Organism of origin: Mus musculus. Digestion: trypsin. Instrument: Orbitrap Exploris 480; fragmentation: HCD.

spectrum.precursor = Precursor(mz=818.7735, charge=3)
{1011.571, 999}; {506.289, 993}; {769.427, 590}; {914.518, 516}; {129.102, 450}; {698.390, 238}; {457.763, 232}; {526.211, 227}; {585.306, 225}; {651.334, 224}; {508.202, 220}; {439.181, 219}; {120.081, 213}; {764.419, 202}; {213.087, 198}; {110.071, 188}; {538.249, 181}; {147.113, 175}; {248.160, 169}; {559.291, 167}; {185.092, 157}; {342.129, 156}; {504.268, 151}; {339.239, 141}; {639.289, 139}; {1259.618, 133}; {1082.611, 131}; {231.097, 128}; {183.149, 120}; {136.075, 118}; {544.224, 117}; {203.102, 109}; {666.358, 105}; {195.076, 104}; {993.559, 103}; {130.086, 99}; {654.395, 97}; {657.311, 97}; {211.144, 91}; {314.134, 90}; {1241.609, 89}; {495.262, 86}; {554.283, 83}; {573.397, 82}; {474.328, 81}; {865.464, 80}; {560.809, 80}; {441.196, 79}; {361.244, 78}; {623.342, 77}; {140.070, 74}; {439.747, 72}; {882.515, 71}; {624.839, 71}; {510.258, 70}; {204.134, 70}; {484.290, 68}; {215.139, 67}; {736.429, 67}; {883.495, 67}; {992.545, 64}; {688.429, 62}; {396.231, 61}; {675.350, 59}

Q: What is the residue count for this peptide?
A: Number of residues: 22.

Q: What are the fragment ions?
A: 147.113: y1+ +K | 248.160: y2+ +T | 361.244: y3+ +L | 474.328: y4+ +L | 573.397: y5+ +V | 688.429: y6+ +D | 914.518: y8+ +PE | 457.763: y8++ | 1011.571: y9+ +P | 506.289: y9++ | 1082.611: y10+ +A | 231.097: b2+ +ET | 1259.618: b11+ | 129.102: y1-H2O+ | 130.086: y1-NH3+ | 993.559: y9-H2O+ | 213.087: b2-H2O+ | 342.129: b3-H2O+ | 544.224: b5-H2O+ | 657.311: b6-H2O+ | 1241.609: b11-H2O+ | 203.102: a2+ | 183.149: internal LP-CO | 211.144: internal LP | 215.139: internal TL | 339.239: internal PIK | 439.181: internal PPED | 441.196: internal PEDV | 538.249: internal PPEDV | 554.283: internal PEDVL | 585.306: internal PIKMD | 651.334: internal PPEDVL | 698.390: internal PIKMDL

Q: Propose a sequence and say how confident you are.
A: ETETTLPIKMDLAPPEDVLLTK [near certain, 99%]

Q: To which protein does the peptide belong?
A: Microtubule-associated protein 4 (Map4, P27546), residues 348 to 369.

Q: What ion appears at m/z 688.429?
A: The ion y6+ accounts for m/z 688.429: the last 6 residues (DVLLTK), charge 1+.

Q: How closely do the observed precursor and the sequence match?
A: That is an error of +0.5 ppm, since the calculated m/z is 818.7731.

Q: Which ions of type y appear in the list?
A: y1, y2, y3, y4, y5, y6, y8, y9 and y10.